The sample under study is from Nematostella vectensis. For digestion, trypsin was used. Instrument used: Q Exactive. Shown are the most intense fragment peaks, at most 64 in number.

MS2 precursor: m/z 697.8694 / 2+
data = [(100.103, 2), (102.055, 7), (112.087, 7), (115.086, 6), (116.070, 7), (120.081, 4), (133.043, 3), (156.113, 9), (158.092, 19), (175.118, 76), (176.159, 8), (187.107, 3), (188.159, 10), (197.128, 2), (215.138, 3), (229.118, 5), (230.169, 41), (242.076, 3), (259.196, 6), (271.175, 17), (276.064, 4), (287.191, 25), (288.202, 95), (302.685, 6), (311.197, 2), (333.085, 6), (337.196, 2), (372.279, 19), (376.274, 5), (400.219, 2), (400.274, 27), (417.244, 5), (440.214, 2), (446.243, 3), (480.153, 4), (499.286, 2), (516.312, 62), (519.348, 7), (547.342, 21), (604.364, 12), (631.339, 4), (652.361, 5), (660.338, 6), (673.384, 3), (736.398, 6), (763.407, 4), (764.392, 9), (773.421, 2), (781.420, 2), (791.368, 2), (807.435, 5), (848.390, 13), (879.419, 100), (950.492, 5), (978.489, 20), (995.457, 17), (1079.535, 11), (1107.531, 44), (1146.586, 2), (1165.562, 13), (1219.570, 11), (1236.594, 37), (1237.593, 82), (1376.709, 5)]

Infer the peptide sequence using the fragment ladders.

The precursor sits at m/z 697.8694 with charge 2+, so the neutral mass is 1393.724 Da.

Start at 19.018 (water plus a proton) and follow the y series from the C-terminus:
y1 175.118: +156.100 = R
y2 288.202: +113.084 = L/I
y3 417.244: +129.042 = E
y4 516.312: +99.068 = V
y5 631.339: +115.027 = D
y6 791.368: +160.029 = C(+57.02)
y7 848.390: +57.022 = G
y8 995.457: +147.067 = F
Difference between MH+ and the last y ion: 399.27 = a gap consistent with A + V, or G + L/I, after taking off the terminal +229.16

The b ions, taken from the N-terminus, build up from a proton (1.007):
b1 287.191: +286.184 = G with the terminal +229.16
b2 400.274: +113.083 = L/I
b3 547.342: +147.068 = F
b4 604.364: +57.022 = G
b5 764.392: +160.028 = C(+57.02)
b6 879.419: +115.027 = D
b7 978.489: +99.070 = V
b8 1107.531: +129.042 = E
Interval from the last b ion to the full peptide (MH+ less H2O): 269.19 = a gap consistent with L/I + R

The matched sequence, [+229.1629]-GLFGC[+57.0215]DVELR, has a theoretical mass of 1393.723 Da. The ladders do not distinguish L from I.

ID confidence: 99%
What each peak is: y1 (175.118); y2 (288.202); y3 (417.244); y4 (516.312); y5 (631.339); y6 (791.368); y7 (848.390); y8 (995.457); b1 (287.191); b2 (400.274); b3 (547.342); b4 (604.364); b5 (764.392); b6 (879.419); b7 (978.489); b8 (1107.531); y1-NH3 (158.092); y2-NH3 (271.175); y3-NH3 (400.219); y4-NH3 (499.286); a1 (259.196); a2 (372.279); a3 (519.348); a5 (736.398); a7 (950.492); a8 (1079.535); int. VE (229.118); int. C[+57.0215]D (276.064); int. GC[+57.0215]D (333.085); int. FGC[+57.0215]D (480.153); imm(E) (102.055); imm(R-NH3) (112.087); imm(F) (120.081); imm(C(cam)) (133.043); cleaved tag (230.169)